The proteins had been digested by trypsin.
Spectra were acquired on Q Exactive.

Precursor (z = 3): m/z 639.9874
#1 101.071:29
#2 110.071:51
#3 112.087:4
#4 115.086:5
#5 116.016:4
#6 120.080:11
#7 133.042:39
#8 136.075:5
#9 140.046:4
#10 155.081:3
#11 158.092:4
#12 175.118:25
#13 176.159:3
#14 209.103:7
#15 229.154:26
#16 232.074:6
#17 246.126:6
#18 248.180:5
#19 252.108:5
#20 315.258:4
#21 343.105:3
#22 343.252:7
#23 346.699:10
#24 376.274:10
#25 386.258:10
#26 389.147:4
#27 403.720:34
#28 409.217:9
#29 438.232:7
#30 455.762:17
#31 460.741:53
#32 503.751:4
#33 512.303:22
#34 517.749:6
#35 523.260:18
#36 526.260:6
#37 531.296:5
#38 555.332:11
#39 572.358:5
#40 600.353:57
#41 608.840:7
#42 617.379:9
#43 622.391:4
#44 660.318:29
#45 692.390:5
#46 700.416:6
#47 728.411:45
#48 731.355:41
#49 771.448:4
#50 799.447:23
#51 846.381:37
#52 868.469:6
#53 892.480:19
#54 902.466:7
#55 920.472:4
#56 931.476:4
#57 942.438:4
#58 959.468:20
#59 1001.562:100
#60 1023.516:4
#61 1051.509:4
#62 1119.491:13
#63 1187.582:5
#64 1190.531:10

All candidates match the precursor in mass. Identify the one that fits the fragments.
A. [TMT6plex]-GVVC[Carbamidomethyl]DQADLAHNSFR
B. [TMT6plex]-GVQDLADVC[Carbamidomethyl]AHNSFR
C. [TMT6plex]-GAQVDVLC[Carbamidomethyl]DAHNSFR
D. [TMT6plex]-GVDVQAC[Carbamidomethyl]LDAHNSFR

Choice D, [TMT6plex]-GVDVQAC[Carbamidomethyl]LDAHNSFR. Matched fragment ions of the b and y series: 8 for A, 7 for B, 9 for C and 14 for D.

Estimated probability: 0.99
Assignments: Imm-Q 101.071, Imm-H 110.071, Imm-R-NH3 112.087, Imm-F 120.080, Imm-C(cam) 133.042, y1-NH3 158.092, y1 175.118, AH internal 209.103, AC[Carbamidomethyl] internal 232.074, HN internal 252.108, b2 386.258, C[Carbamidomethyl]LD internal 389.147, y3 409.217, y4 523.260, a4 572.358, b4 600.353, y5 660.318, a5 700.416, b5 728.411, y6 731.355, a6 771.448, b6 799.447, y7 846.381, a7 931.476, b7 959.468, y9 1119.491, b9 1187.582, y10 1190.531